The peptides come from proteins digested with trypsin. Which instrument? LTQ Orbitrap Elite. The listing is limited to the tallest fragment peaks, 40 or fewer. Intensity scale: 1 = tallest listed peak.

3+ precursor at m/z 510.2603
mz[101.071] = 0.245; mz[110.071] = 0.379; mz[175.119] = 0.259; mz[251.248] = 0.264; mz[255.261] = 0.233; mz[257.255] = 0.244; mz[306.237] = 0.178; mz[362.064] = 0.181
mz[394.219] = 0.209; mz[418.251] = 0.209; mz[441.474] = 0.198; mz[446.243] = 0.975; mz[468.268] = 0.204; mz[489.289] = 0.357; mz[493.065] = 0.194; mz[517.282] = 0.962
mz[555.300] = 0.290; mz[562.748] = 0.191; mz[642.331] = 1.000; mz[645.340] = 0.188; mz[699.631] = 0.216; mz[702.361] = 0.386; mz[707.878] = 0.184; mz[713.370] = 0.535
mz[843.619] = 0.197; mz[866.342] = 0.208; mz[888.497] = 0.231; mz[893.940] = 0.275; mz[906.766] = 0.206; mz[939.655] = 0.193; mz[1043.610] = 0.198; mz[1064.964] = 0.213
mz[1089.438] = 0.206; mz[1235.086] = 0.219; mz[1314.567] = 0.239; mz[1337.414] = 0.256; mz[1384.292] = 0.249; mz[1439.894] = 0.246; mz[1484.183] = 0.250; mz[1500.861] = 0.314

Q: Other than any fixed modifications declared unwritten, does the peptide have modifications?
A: Yes, the peptide carries a TMT 6/10/11-plex tag on the N-terminus.

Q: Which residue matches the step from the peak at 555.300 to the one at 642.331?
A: Delta = 87.031; match: serine (S) (residue mass 87.032).

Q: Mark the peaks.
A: y6 642.331; b2 446.243; b3 517.282; y7 713.370; b5 702.361; immonium H 110.071; a3 489.289; y5 555.300; y1 175.119; immonium Q 101.071; a2 418.251; y3-NH3 394.219; y4 468.268; b4 645.340

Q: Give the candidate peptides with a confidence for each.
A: [TMT6plex]-DTAQGNASSGHVR
Probability correct: 0.99

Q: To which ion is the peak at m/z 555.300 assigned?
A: The ion at m/z 555.300 is y5, corresponding to the last 5 residues (SGHVR), charge 1+.